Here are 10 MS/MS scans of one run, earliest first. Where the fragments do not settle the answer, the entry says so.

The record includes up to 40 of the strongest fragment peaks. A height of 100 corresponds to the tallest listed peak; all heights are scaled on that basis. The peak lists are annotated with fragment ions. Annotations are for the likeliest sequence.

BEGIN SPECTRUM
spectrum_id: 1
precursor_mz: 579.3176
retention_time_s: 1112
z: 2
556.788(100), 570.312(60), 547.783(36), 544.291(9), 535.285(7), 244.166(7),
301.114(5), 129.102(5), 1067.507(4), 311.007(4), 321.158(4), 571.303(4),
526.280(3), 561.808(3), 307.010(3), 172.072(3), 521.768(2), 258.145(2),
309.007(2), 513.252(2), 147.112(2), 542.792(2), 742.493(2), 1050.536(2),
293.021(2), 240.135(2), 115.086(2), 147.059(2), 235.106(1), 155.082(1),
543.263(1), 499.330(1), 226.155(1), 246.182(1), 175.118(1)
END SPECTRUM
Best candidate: none found

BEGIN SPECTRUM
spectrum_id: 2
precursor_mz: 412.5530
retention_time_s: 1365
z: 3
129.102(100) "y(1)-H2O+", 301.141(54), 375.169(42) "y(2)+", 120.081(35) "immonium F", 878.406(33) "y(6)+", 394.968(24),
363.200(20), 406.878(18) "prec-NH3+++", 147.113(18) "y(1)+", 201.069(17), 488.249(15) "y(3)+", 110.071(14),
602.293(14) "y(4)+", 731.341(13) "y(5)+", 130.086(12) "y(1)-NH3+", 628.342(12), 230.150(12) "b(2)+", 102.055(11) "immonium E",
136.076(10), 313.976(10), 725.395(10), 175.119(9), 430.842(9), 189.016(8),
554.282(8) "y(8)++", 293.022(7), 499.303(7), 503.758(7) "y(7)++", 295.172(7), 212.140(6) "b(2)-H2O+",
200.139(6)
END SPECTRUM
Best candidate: KTKFENLC[+125.0477]K (confidence 90%)

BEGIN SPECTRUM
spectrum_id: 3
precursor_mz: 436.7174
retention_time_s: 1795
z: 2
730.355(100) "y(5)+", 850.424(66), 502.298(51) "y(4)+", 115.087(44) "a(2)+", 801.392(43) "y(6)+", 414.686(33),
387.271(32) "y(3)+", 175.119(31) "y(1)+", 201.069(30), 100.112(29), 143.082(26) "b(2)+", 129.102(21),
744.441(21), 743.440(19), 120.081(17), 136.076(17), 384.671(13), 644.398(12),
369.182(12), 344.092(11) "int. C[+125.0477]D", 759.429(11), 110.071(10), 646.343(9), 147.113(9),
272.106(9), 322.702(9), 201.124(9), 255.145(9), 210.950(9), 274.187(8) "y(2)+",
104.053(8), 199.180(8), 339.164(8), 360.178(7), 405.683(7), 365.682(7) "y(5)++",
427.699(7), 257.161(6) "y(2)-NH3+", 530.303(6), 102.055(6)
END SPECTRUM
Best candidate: AAC[+125.0477]DLVR (confidence 90%)
Source protein: Exportin-2 (CSE1L, P55060) | Taxon: Homo sapiens

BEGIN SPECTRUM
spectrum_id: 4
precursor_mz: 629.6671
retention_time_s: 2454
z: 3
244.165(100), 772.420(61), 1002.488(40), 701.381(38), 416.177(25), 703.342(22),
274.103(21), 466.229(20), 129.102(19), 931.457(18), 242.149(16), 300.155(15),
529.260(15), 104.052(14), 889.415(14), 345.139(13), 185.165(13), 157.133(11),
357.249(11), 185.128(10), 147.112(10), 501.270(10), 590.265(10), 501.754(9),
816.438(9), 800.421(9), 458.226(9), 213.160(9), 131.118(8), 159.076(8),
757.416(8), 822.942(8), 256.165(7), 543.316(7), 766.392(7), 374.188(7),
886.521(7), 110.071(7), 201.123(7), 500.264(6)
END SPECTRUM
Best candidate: not identified

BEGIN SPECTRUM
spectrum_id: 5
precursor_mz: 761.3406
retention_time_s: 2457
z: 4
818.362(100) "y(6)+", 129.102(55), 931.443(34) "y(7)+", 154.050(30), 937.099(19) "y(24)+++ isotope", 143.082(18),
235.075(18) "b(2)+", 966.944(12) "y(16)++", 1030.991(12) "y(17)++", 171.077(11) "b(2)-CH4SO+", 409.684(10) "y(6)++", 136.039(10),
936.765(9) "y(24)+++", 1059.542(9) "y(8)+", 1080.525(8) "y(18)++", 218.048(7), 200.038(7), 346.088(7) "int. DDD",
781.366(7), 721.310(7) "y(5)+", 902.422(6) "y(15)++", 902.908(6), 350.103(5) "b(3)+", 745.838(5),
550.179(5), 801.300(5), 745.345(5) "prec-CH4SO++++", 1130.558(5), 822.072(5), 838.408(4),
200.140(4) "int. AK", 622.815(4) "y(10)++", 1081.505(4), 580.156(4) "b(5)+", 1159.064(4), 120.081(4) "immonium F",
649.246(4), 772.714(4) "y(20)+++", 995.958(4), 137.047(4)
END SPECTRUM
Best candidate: SM[+15.9949]DDDFGVVKEEISDDNAKLPC[+125.0477]FNGR (confidence 90%)
Source protein: Segment polarity protein dishevelled homolog DVL-3 (DVL3, Q92997) | Taxon: Homo sapiens

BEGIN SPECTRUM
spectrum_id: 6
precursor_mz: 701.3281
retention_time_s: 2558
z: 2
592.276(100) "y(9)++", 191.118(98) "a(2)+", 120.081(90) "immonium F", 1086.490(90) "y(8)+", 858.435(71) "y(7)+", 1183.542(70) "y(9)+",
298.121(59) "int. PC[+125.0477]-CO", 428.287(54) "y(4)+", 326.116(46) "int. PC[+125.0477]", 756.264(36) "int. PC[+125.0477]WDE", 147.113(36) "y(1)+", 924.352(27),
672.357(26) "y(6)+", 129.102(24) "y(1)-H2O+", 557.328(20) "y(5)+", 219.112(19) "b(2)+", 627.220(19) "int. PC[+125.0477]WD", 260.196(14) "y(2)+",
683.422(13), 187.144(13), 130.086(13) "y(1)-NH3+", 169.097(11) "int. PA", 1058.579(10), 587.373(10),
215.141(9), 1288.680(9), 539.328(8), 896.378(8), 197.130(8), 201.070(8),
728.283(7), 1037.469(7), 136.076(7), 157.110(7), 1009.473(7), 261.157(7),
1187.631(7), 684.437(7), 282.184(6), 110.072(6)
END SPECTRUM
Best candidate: AFPC[+125.0477]WDEPAIK (confidence 90%)
Source protein: Puromycin-sensitive aminopeptidase (NPEPPS, P55786) | Taxon: Homo sapiens

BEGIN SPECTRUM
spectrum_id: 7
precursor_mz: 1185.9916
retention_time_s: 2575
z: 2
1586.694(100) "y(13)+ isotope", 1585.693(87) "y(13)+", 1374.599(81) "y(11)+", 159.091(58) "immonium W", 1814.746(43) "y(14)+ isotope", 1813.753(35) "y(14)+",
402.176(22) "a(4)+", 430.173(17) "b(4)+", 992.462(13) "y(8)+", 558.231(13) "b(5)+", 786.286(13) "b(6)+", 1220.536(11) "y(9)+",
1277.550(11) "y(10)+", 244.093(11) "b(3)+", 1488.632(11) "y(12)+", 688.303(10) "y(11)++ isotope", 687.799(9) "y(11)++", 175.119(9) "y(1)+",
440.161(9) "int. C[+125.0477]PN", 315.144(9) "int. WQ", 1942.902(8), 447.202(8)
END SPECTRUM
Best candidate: AGDWQC[+125.0477]PNPGC[+125.0477]GNQNFAWR (confidence 90%)
Source protein: RNA-binding protein EWS (EWSR1, Q01844) | Taxon: Homo sapiens

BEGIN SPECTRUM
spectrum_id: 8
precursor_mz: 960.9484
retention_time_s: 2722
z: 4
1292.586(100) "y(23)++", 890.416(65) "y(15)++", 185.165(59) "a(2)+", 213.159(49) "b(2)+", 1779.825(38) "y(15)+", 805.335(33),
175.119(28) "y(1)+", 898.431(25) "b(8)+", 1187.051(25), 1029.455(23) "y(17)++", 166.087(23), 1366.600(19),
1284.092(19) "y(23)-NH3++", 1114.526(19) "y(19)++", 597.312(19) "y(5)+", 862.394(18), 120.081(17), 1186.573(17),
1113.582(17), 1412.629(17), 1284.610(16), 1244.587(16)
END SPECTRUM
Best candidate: VLEC[+125.0477]LASGIVM[+15.9949]PDGSGIYDPC[+125.0477]EKEATDAIGHLDR (confidence 60%)

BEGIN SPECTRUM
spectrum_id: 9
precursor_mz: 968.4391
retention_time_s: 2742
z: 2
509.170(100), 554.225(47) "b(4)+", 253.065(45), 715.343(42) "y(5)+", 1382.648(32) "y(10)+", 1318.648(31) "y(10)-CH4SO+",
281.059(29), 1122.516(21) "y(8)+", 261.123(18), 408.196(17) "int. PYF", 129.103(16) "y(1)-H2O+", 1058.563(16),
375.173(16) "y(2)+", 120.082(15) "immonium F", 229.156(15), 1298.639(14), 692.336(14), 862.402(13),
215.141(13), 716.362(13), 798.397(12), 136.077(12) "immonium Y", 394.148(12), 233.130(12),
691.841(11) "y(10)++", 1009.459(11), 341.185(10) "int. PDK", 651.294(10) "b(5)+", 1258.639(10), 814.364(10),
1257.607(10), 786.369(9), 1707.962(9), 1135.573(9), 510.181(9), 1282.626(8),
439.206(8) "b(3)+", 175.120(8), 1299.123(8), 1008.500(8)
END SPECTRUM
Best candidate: C[+125.0477]PLDPYFIM[+15.9949]PDKC[+125.0477]K (confidence 90%)
Source protein: DNA replication licensing factor MCM5 (MCM5, P33992) | Taxon: Homo sapiens

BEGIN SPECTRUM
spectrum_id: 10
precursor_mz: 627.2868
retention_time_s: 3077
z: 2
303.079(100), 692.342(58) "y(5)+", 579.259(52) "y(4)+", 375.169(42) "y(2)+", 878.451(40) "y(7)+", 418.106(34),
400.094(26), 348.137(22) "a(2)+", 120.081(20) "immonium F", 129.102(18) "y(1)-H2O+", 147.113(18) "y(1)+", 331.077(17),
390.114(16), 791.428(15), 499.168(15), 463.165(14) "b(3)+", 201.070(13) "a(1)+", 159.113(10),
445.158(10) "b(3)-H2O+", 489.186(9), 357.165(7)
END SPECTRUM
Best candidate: C[+125.0477]FSVLGFC[+125.0477]K (confidence 90%)
Source protein: X-ray repair cross-complementing protein 5 (XRCC5, P13010) | Taxon: Homo sapiens

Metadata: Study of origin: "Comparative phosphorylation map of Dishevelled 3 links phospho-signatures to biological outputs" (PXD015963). Biological source: Homo sapiens. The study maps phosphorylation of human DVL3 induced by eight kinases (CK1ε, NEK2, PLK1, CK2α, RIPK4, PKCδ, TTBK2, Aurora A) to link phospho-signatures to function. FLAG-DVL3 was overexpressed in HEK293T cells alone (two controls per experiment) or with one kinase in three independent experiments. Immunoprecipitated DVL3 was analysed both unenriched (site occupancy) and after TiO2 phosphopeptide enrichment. Sample details: strain: HEK293T; material: cells, anti-FLAG immunoprecipitate (DVL3 gel band); genotype: FLAG-DVL3 overexpression; treatment: PLK1 co-expression; extract: unenriched digest. Enzymatic digestion was performed using trypsin. Instrument: LTQ Orbitrap Elite; fragmentation: HCD.